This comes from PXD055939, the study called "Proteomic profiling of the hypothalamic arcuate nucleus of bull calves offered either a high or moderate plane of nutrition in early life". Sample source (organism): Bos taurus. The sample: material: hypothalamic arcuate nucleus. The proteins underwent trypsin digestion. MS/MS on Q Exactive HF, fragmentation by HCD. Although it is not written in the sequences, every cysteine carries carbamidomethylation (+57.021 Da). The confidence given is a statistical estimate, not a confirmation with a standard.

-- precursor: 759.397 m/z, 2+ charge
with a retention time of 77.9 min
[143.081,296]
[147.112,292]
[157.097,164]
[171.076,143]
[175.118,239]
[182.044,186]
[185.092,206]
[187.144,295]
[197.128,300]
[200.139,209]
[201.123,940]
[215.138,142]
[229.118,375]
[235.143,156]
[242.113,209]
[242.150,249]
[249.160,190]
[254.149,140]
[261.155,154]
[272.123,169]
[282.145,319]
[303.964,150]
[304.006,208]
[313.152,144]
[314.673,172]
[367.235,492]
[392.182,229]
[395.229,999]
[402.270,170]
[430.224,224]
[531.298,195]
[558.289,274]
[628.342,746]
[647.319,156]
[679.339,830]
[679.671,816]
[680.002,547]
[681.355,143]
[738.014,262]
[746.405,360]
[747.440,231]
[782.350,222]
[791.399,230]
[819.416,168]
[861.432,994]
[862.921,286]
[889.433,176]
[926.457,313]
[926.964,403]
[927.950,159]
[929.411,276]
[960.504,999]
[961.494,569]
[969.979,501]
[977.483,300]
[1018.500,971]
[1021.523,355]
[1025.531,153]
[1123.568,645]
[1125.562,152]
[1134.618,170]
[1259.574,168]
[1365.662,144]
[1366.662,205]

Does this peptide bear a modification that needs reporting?
Yes, cyclisation to pyroglutamate on the N-terminus.

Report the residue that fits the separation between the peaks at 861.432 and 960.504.
Subtraction gives 99.072, which matches the residue mass of valine (V) (99.068).

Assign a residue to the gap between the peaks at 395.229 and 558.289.
A residue mass of 163.063, that of tyrosine (Y), matches the observed gap of 163.060.

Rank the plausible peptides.
1) (pyro)-QAVLYVDSQEAALK (confidence 0.98)

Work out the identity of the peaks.
mz,ion
147.112,y1
254.149,a3
272.123,int(EAA)
282.145,b3
367.235,a4
395.229,b4
402.270,y4
558.289,b5
746.405,y7
861.432,y8
960.504,y9
1123.568,y10

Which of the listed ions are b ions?
b3, b4 and b5.

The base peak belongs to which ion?
The signal at m/z 395.229 is annotated b4: the first 4 residues (QAVL), charge 1+.

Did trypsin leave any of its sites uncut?
There are none.

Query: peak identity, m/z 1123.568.
m/z: 1123.568 | Ion: y10 | Description: the last 10 residues (YVDSQEAALK), charge 1+